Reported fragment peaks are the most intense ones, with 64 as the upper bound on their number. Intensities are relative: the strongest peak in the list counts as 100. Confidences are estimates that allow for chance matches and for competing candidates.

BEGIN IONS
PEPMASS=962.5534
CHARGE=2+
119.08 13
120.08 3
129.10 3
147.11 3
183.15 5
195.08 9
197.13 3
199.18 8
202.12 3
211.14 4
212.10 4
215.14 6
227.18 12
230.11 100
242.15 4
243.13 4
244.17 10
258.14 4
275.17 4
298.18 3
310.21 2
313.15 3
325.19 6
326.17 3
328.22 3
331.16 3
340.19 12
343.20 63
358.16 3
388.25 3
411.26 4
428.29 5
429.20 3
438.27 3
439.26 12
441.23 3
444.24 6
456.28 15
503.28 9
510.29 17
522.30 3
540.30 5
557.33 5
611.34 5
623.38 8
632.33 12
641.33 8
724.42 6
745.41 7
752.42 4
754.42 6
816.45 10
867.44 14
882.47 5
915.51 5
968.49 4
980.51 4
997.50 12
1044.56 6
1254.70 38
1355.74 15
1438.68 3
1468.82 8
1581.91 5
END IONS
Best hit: TQIILTPIEVAIEDIQK
Reliability: 99%
Elemental formula: C87H150N20O28
Precursor error: -0.3 ppm
Matched intensity: 77%
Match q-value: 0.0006
Residues the ladder does not order: T1-Q2, P7-I8
Assigned peaks: 129.10 (y1-H2O+), 147.11 (y1+), 183.15 (int(PI-CO)), 197.13 (int(LT-H2O)), 199.18 (int(II-CO)), 202.12 (a2+), 211.14 (int(PI)), 212.10 (b2-H2O+), 215.14 (int(LT)), 227.18 (int(II)), 230.11 (b2+), 242.15 (int(QI)), 243.13 (int(IE)), 258.14 (y2-NH3+), 275.17 (y2+), 310.21 (int(ILT-H2O)), 325.19 (b3-H2O+), 326.17 (b3-NH3+), 328.22 (int(ILT)), 340.19 (int(PIE)), 343.20 (b3+), 358.16 (int(IED)), 388.25 (y3+), 428.29 (a4+), 429.20 (int(AIED)), 438.27 (b4-H2O+), 439.26 (b4-NH3+), 441.23 (int(TPIE)), 456.28 (b4+), 503.28 (y4+), 510.29 (int(PIEVA)), 623.38 (int(PIEVAI)), 632.33 (y5+), 745.41 (y6+), 816.45 (y7+), 915.51 (y8+), 1044.56 (y9+), 1254.70 (y11+), 1355.74 (y12+), 1468.82 (y13+), 1581.91 (y14+)

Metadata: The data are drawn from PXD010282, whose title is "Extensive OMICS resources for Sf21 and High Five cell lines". The study's record names Spodoptera frugiperda and Trichoplusia ni. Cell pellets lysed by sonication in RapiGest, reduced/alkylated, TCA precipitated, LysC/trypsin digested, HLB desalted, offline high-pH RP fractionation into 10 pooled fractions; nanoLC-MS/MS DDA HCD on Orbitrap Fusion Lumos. Cleaved with trypsin. Fragment m/z values are singly charged equivalents where a charge could be assigned, and as recorded otherwise.